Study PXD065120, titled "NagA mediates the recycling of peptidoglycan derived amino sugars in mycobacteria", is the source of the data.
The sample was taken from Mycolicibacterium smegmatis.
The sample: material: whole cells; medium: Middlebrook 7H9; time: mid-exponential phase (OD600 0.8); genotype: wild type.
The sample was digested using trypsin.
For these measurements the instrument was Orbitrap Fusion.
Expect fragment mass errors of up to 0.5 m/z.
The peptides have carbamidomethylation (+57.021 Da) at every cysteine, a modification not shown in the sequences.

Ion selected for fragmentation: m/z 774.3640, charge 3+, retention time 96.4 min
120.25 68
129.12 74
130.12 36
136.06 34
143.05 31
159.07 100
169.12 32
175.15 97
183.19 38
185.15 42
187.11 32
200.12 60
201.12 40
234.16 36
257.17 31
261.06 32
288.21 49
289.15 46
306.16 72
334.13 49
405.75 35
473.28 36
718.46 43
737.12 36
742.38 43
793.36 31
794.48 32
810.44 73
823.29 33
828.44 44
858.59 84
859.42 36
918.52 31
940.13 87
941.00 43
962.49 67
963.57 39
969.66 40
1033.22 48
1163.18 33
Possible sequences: {"WFWFEGNFGAYEENKIQR": "60%"}
Neutral mass: 2320.070 Da
Marked peaks:
175.15 → y1
334.13 → b2
306.16 → a2
120.25 → immonium F
136.06 → immonium Y
159.07 → immonium W